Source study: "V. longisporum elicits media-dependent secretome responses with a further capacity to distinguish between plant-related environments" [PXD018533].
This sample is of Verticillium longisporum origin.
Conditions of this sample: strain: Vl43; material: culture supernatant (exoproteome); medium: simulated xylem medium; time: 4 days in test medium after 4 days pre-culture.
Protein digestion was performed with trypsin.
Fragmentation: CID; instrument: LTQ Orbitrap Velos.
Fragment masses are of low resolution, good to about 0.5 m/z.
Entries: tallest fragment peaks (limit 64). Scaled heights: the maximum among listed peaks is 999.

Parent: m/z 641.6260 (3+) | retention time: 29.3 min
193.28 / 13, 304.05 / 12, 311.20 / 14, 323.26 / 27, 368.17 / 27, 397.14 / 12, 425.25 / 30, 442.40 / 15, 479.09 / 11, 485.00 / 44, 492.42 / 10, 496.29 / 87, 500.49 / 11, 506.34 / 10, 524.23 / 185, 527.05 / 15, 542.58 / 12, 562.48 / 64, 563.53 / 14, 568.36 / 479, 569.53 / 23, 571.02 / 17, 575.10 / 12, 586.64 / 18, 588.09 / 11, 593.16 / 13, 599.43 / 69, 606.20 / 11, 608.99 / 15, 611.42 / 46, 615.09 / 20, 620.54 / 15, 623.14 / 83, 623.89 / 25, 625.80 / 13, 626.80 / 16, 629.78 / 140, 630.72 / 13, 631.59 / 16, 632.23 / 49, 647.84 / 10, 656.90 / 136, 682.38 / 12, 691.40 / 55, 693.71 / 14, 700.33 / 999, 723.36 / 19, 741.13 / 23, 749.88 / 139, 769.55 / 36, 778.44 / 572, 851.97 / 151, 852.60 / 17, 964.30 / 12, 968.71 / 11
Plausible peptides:
#1 GYFGVSDNDGSTHGSVAPR | 99%
Modifications: none; Elemental formula: C81H119N25O30; Calculated monoisotopic mass: 1921.8555 Da; Mass error: +0.4 ppm; Matched intensity: 77%; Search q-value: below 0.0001; Precursor neutral mass: 1921.856 Da; Order not fixed by the main ion series: G1-Y2, N8-D9, G10-R19
Peaks accounted for: 485.00 is y10(2+), 599.43 is y12(2+), 656.90 is y13(2+), 700.33 is y14(2+), 749.88 is y15(2+), 778.44 is y16(2+), 851.97 is y17(2+), 368.17 is b3, 524.23 is b5, 611.42 is b6, 691.40 is y14-H2O(2+), 769.55 is y16-H2O(2+), 496.29 is a5, 568.36 is y17(3+) or y6-H2O